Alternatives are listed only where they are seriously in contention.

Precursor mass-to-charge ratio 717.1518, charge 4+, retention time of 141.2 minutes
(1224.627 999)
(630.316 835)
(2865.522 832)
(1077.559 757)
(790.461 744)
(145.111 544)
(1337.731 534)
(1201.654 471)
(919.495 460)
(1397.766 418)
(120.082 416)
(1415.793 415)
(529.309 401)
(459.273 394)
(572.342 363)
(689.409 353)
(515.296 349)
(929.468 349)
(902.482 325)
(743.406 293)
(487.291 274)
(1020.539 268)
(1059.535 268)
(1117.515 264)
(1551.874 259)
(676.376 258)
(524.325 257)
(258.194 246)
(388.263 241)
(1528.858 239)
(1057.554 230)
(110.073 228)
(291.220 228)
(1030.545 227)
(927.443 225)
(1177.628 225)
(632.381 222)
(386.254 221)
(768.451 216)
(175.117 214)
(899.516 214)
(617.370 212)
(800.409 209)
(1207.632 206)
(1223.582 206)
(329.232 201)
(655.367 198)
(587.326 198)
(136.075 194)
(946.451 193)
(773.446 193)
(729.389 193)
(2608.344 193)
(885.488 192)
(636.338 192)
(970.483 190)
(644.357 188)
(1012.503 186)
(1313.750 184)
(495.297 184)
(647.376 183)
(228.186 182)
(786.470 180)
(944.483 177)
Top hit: [iTRAQ4plex]-IQEDIGEK[iTRAQ4plex]ITILFGTETGNAK[iTRAQ4plex]R
Probability: 99%
Alternative assignments: none
Calculated mass: 2864.5973 Da | Matched intensity: 52% | Taxon: Acidithiobacillus ferrooxidans | Stretches of unproven order: N19-K21
Assigned peaks: 120.082 is F immonium, 175.117 is y1, 258.194 is b1, 386.254 is b2, 487.291 is a3, 515.296 is b3, 630.316 is b4, 632.381 is y4, 689.409 is y5, 743.406 is b5, 773.446 is y6-NH3, 790.461 is y6, 800.409 is b6, 902.482 is y7-NH3, 919.495 is y7, 929.468 is b7, 1020.539 is y8, 1077.559 is y9, 1201.654 is b8, 1207.632 is y10-NH3, 1224.627 is y10, 1337.731 is y11, 1397.766 is b10-H2O, 1415.793 is b10, 1528.858 is b11, 1551.874 is y13

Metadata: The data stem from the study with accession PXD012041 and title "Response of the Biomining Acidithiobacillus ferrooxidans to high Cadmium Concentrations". The sample is from Acidithiobacillus ferrooxidans ATCC 53993. Experimental condition: strain: ATCC 53993; material: cells; itraq mix: control (114), adapted to 100 mM CdSO4 (115), 60 min shock in 75 mM CdSO4 (116). For digestion, trypsin was used. Tandem mass spectra were obtained on TripleTOF 5600.